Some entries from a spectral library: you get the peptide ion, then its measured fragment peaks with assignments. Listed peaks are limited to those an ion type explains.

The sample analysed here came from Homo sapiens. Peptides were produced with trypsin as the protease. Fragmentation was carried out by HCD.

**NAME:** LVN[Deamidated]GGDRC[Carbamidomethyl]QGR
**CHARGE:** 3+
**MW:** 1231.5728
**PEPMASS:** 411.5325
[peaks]
112.0874 ... 4 (imm R-NH3)
158.0926 ... 3 (y1-NH3)
173.0560 ... 2 (N[Deamidated]G internal)
175.1192 ... 6 (y1)
185.1653 ... 42 (a2)
213.1601 ... 5 (b2)
232.1406 ... 3 (y2)
338.6697 ... 16 (y5²⁺)
360.1999 ... 3 (y3)
416.1805 ... 3 (y7-NH3²⁺)
444.6904 ... 4 (y8-NH3²⁺)
453.2043 ... 67 (y8²⁺)
501.7127 ... 4 (y9-H2O²⁺)
502.2052 ... 26 (y9-NH3²⁺)
510.7181 ... 100 (y9²⁺)
520.2297 ... 6 (y4)
551.2476 ... 2 (y10-H2O²⁺)
551.7419 ... 2 (y10-NH3²⁺)
560.2523 ... 30 (y10²⁺)
659.3033 ... 2 (y5-NH3)
774.3308 ... 1 (y6-NH3)
831.3535 ... 1 (y7-NH3)
888.3730 ... 2 (y8-NH3)
END
Est. probability: 99%

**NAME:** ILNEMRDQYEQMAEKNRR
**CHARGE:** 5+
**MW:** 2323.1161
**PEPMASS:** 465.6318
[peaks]
101.0711 ... 7 (imm Q)
102.0552 ... 20 (imm E)
136.0755 ... 100 (imm Y)
175.1189 ... 24 (y1)
199.1802 ... 63 (a2)
200.1388 ... 6 (LN-CO internal)
227.1752 ... 25 (b2)
228.1339 ... 9 (LN internal)
244.0922 ... 7 (NE internal)
287.1824 ... 10 (y4²⁺)
387.2216 ... 71 (y6²⁺)
452.7438 ... 78 (y7²⁺)
500.7470 ... 8 (b8²⁺)
507.7690 ... 8 (y8-H2O²⁺)
508.2607 ... 58 (y8-NH3²⁺)
516.7735 ... 64 (y8²⁺)
581.2930 ... 23 (y9²⁺)
618.9586 ... 48 (y14³⁺)
661.9722 ... 36 (y15³⁺)
662.8240 ... 15 (y10²⁺)
699.9893 ... 49 (y16³⁺)
END
Est. probability: 99%

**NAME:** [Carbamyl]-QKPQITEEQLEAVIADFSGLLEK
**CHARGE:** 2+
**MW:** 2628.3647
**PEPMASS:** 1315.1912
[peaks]
129.1020 ... 64 (y1-H2O)
147.1129 ... 19 (y1)
172.0714 ... 45 (b1)
226.1187 ... 99 (PQ internal)
258.1448 ... 38 (y2-H2O)
276.1555 ... 41 (y2)
283.1409 ... 19 (b2-NH3)
339.2029 ... 100 (PQI internal)
389.2400 ... 54 (y3)
397.2201 ... 19 (b3)
440.2515 ... 24 (PQIT internal)
502.3244 ... 28 (y4)
525.2809 ... 18 (b4)
559.3452 ... 48 (y5)
569.2912 ... 20 (PQITE internal)
610.3687 ... 18 (a5)
621.3400 ... 18 (b5-NH3)
638.3598 ... 21 (b5)
646.3741 ... 69 (y6)
698.3414 ... 26 (PQITEE internal)
793.4440 ... 70 (y7)
908.4758 ... 45 (y8)
979.5078 ... 72 (y9)
1092.5928 ... 61 (y10)
1191.6716 ... 42 (y11)
1238.6388 ... 19 (b10)
1262.7076 ... 37 (y12)
1306.6913 ... 19 (prec-NH3²⁺)
1391.7581 ... 43 (y13)
1504.8381 ... 33 (y14)
1992.0272 ... 27 (y18)
END
Est. probability: 99%

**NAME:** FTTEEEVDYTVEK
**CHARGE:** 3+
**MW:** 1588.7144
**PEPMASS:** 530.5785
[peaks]
102.0551 ... 43 (imm E)
120.0807 ... 53 (imm F)
129.1021 ... 29 (y1-H2O)
130.0858 ... 19 (y1-NH3)
136.0754 ... 91 (imm Y)
147.1125 ... 34 (y1)
173.1278 ... 14 (TV-CO internal)
183.1123 ... 11 (TV-H2O internal)
185.0913 ... 9 (TT-H2O internal)
201.1227 ... 17 (TV internal)
203.1021 ... 9 (TT internal)
215.1017 ... 13 (VD internal)
221.1277 ... 12 (a2)
229.1178 ... 10 (EV internal)
241.0808 ... 18 (EE-H2O internal)
249.1225 ... 14 (b2)
251.1017 ... 24 (DY-CO internal)
258.1442 ... 27 (y2-H2O)
259.0903 ... 19 (EE internal)
276.1546 ... 32 (y2)
279.0974 ... 11 (DY internal)
332.1564 ... 13 (b3-H2O)
342.1295 ... 9 (TEE-H2O internal)
360.1395 ... 12 (TEE internal)
362.1348 ... 20 (DYT-H2O internal)
375.2248 ... 19 (y3)
380.1447 ... 13 (DYT internal)
461.1968 ... 28 (b4-H2O)
476.2719 ... 42 (y4)
479.2114 ... 14 (b4)
489.1842 ... 9 (TEEE internal)
590.2439 ... 23 (b5-H2O)
608.2546 ... 20 (b5)
639.3331 ... 54 (y5)
719.2847 ... 10 (b6-H2O)
737.2981 ... 15 (b6)
754.3597 ... 100 (y6)
853.4303 ... 20 (y7)
END
Est. probability: 99%

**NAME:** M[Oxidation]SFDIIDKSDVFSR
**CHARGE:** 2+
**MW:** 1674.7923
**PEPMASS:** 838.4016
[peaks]
120.0805 ... 26 (imm F)
171.0762 ... 7 (b2-CH4SO)
175.1188 ... 25 (y1)
185.0556 ... 12 (SD-H2O internal)
201.1231 ... 11 (DI-CO internal)
203.0659 ... 9 (SD internal)
207.0795 ... 17 (a2)
229.1184 ... 8 (DI internal)
235.0742 ... 50 (b2)
235.1080 ... 7 (SF internal)
244.1288 ... 7 (DK internal)
262.1500 ... 9 (y2)
263.1025 ... 15 (FD internal)
318.1443 ... 9 (b3-CH4SO)
332.1249 ... 6 (SFD-H2O internal)
350.1339 ... 17 (SFD internal)
364.1331 ... 7 (b3-H2O)
376.1857 ... 8 (FDI internal)
382.1422 ... 21 (b3)
409.2185 ... 16 (y3)
433.1709 ... 39 (b4-CH4SO)
463.2194 ... 6 (SFDI internal)
479.1573 ... 9 (b4-H2O)
497.1690 ... 65 (b4)
508.2867 ... 60 (y4)
546.2562 ... 15 (b5-CH4SO)
582.2576 ... 14 (a5)
590.3224 ... 9 (y10²⁺)
610.2555 ... 8 (b5)
623.3132 ... 16 (y5)
647.8376 ... 7 (y11²⁺)
710.3457 ... 40 (y6)
721.3715 ... 12 (y12²⁺)
764.8850 ... 8 (y13²⁺)
806.4031 ... 19 (prec-CH4SO²⁺)
936.4421 ... 9 (y8-NH3)
953.4671 ... 94 (y8)
1048.5428 ... 5 (y9-H2O)
1049.5408 ... 6 (y9-H2O M+1)
1066.5511 ... 100 (y9)
1179.6354 ... 30 (y10)
1294.6633 ... 33 (y11)
1441.7308 ... 13 (y12)
END
Est. probability: 99%